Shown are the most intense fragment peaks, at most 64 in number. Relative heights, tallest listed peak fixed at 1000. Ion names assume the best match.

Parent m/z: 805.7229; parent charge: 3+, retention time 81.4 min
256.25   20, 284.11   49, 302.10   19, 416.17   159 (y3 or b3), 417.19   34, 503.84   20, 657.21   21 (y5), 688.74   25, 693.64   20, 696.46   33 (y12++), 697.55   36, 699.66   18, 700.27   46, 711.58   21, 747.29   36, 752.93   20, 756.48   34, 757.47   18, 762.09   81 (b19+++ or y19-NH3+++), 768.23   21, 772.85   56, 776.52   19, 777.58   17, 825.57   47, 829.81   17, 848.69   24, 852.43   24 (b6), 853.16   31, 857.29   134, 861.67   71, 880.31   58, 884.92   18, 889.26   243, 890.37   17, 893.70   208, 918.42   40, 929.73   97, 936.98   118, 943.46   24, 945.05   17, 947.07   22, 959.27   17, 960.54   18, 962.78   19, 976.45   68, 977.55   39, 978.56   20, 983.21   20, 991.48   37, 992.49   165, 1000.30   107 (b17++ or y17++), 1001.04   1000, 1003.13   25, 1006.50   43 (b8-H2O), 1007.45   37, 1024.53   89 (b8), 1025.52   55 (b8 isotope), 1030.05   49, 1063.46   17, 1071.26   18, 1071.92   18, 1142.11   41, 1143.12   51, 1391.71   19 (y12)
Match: DYHIWHTAPSTGKTYLQPWN
Est. probability: 0.90
Modifications: none
Chemical formula: C113H155N29O31
Calculated mass: 2414.1444 Da
Precursor error: +1.0 ppm
Intensity explained: 16%
Backbone bonds with an ion: 3 of 19
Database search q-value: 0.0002
Protein: Uba3-binding protein but2 (but2, P87167)

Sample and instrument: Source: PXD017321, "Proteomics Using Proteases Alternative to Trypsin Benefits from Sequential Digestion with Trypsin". Derived from Schizosaccharomyces pombe OY26. Experimental condition: strain: oy26; material: whole cell lysate; extract: in-gel digest with AspN. Peptides were generated by digestion with Asp-N. Note that the data were acquired on LTQ Orbitrap Elite with CID fragmentation. Fragments were measured at unit resolution, so match them within 0.5 m/z.